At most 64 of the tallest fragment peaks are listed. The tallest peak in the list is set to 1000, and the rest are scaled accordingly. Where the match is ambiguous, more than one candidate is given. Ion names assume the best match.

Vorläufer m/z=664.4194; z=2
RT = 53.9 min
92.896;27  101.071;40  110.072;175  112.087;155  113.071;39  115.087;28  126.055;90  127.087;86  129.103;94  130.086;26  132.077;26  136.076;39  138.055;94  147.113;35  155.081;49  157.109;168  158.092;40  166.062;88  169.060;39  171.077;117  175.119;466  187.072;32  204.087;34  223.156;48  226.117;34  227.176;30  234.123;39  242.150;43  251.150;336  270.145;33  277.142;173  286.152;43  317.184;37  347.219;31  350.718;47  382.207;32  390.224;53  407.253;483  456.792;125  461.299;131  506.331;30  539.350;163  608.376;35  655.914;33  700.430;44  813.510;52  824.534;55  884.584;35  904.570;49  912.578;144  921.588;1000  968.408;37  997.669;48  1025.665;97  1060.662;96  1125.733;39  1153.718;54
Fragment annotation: 101.071 imm(Q), 110.072 imm(H), 112.087 imm(R-NH3), 157.109 y1-H2O, 158.092 y1-NH3, 175.119 y1, 223.156 a2, 242.150 int. LQ, 251.150 b2, 286.152 y2-NH3, 350.718 b6 2+, 390.224 b3-NH3, 407.253 b3, 456.792 b8 2+, 461.299 y8 2+, 506.331 int. PPVIV, 539.350 y9 2+, 655.914 p-NH3 2+, 700.430 b6, 813.510 b7, 824.534 y7, 884.584 a8, 904.570 y8-NH3, 912.578 b8, 921.588 y8, 997.669 a9, 1025.665 b9, 1060.662 y9-NH3, 1125.733 a10, 1153.718 b10
Peptide: LHRPPVIVLQR
Conf.: very high, 99%
Competing matches: none
Elemental formula: C61H106N20O13; Error: -0.4 ppm; Explained intensity: 75%; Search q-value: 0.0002; Taxon: Homo sapiens; Order taken from the database: L1-H2, P5-V6

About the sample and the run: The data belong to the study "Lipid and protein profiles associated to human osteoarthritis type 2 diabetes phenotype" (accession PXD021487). The sample under study is from Homo sapiens. Protease used: trypsin. Acquired on Q Exactive with HCD.